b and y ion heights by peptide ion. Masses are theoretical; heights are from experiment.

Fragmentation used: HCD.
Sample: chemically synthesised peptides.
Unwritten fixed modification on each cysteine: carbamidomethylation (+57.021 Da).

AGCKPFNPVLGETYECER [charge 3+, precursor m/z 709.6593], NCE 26
-----
* 129.066|2 = b2+
* 175.119|11 = y1+
* 289.096|6 = b3+
* 304.162|2 = y2+
* 388.181|18 = b7++
* 436.708|90 = b8++
* 464.192|10 = y3+
* 486.242|38 = b9++
* 514.244|2 = b5+
* 542.784|15 = b10++
* 571.295|8 = b11++
* 578.751|12 = y9++
* 593.235|24 = y4+
* 635.816|4 = b12++
* 661.313|3 = b6+
* 676.811|12 = y11++
* 686.340|7 = b13++
* 756.298|37 = y5+
* 775.356|75 = b7+
* 857.346|40 = y6+
* 971.477|37 = b9+
* 986.388|18 = y7+
* 1043.410|100 = y8+
* 1084.561|9 = b10+
* 1156.494|78 = y9+
-----

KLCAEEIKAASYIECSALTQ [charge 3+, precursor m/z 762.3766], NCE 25
-----
* 147.076|85 = y1+
* 248.124|100 = y2+
* 361.208|12 = y3+
* 557.800|4 = b10++
* 602.297|4 = b5+
* 682.848|4 = b12++
* 739.390|14 = b13++
* 803.911|9 = b14++
* 844.423|12 = b7+
* 883.926|7 = b15++
* 927.442|8 = b16++
* 962.961|48 = b17++
* 972.518|3 = b8+
* 1019.503|55 = b18++
* 1070.027|29 = b19++
-----

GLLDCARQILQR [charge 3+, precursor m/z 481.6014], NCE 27
-----
* 171.113|9 = b2+
* 175.119|1 = y1+
* 208.634|1 = y3++
* 265.176|1 = y4++
* 284.197|1 = b3+
* 303.178|1 = y2+
* 393.700|1 = b7++
* 399.224|1 = b4+
* 407.256|1 = y6++
* 416.262|2 = y3+
* 442.775|2 = y7++
* 457.729|1 = b8++
* 514.271|1 = b9++
* 522.790|18 = y8++
* 529.346|1 = y4+
* 580.304|54 = y9++
* 636.846|100 = y10++
* 657.404|1 = y5+
* 693.388|1 = y11++
* 786.393|1 = b7+
* 914.451|1 = b8+
* 1027.535|1 = b9+
-----

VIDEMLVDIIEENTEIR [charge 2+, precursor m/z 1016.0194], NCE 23
-----
* 175.119|18 = y1+
* 213.160|5 = b2+
* 288.203|16 = y2+
* 328.187|5 = b3+
* 417.246|8 = y3+
* 457.229|12 = b4+
* 518.293|12 = y4+
* 588.270|41 = b5+
* 632.336|25 = y5+
* 701.354|58 = b6+
* 761.379|33 = y6+
* 800.422|56 = b7+
* 852.430|2 = y14++
* 890.421|87 = y7+
* 909.943|3 = y15++
* 915.449|42 = b8+
* 1003.505|88 = y8+
* 1028.533|52 = b9+
* 1116.589|26 = y9+
* 1141.617|27 = b10+
* 1231.616|100 = y10+
* 1270.660|9 = b11+
* 1330.685|48 = y11+
* 1399.703|6 = b12+
* 1443.769|21 = y12+
* 1574.809|4 = y13+
* 1614.793|2 = b14+
-----

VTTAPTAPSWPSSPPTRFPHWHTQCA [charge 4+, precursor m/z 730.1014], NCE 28
-----
* 201.123|30 = b2+
* 250.086|15 = y2+
* 302.171|7 = b3+
* 373.208|8 = b4+
* 378.144|4 = y3+
* 479.192|5 = y4+
* 545.593|5 = y13+++
* 571.309|1 = b6+
* 616.251|15 = y5+
* 635.965|21 = y16+++
* 642.346|5 = b7+
* 670.309|1 = y10++
* 697.992|3 = y17+++
* 759.353|15 = y19+++
* 769.359|7 = y12++
* 783.032|6 = y20+++
* 802.330|7 = y6+
* 817.886|31 = y13++
* 826.430|2 = b9+
* 847.421|1 = b23+++
* 849.066|20 = y22+++
* 861.402|16 = y14++
* 872.745|3 = y23+++
* 904.918|17 = y15++
* 906.427|5 = y24+++
* 939.389|1 = y7+
* 953.444|100 = y16++
* 1012.510|2 = b10+
* 1036.442|5 = y8+
* 1046.484|10 = y17++
* 1090.000|6 = y18++
* 1138.526|41 = y19++
* 1174.045|8 = y20++
* 1224.569|5 = y21++
* 1273.095|2 = y22++
* 1634.765|1 = y13+
-----

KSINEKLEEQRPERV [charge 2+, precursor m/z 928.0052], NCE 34
-----
* 216.134|13 = b2+
* 274.187|60 = y2+
* 329.218|13 = b3+
* 500.283|100 = y4+
* 572.304|35 = b5+
* 642.357|54 = y10++
* 700.399|29 = b6+
* 706.878|10 = y11++
* 763.900|13 = y12++
* 784.442|66 = y6+
* 813.483|28 = b7+
* 820.442|26 = y13++
* 863.958|43 = y14++
* 869.466|77 = b14++
* 913.485|43 = y7+
* 942.525|28 = b8+
* 1042.528|13 = y8+
* 1071.568|28 = b9+
* 1155.612|14 = y9+
* 1355.728|13 = b11+
-----

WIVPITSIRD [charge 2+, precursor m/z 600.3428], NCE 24
-----
* 134.045|1 = y1+
* 290.146|1 = y2+
* 300.171|75 = b2+
* 399.239|34 = b3+
* 401.227|17 = y7++
* 403.230|1 = y3+
* 450.761|23 = y8++
* 490.262|2 = y4+
* 496.292|1 = b4+
* 533.824|1 = b9++
* 591.310|4 = y5+
* 609.376|1 = b5+
* 704.394|2 = y6+
* 710.424|1 = b6+
* 801.446|100 = y7+
* 900.515|31 = y8+
* 1013.599|2 = y9+
-----